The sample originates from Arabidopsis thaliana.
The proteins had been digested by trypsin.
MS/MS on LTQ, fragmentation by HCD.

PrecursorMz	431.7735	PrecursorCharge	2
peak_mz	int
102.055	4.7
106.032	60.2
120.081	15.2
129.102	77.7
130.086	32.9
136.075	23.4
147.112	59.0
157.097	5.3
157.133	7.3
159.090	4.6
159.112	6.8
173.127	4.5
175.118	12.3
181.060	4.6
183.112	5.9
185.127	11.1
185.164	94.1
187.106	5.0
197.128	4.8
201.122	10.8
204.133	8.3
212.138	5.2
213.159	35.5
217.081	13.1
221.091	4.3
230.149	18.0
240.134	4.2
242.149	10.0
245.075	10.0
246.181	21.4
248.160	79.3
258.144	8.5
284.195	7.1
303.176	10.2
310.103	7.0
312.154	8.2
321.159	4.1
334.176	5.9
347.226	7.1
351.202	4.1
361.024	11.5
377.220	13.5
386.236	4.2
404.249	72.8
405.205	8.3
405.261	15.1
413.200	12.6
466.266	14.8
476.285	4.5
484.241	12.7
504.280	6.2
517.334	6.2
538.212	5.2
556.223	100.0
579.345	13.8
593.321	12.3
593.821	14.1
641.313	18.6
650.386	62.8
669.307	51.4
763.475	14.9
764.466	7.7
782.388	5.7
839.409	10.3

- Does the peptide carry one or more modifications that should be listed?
  No modification to report.

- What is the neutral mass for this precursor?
  Neutral mass = 2 × (m/z − 1.00728) = 861.532 Da.

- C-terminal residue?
  Lysine, written K.

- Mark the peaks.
  147.11 is y1, 246.18 is y2, 466.27 is y4, 579.35 is y5, 650.39 is y6, 763.48 is y7, 213.16 is b2, 284.20 is b3, 129.10 is y1-H2O, 130.09 is y1-NH3, 185.16 is a2, 242.15 is ALG internal, 334.18 is LGY internal, 136.08 is imm(Y)

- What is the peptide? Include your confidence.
  1. VLALGYVK (confidence 0.99)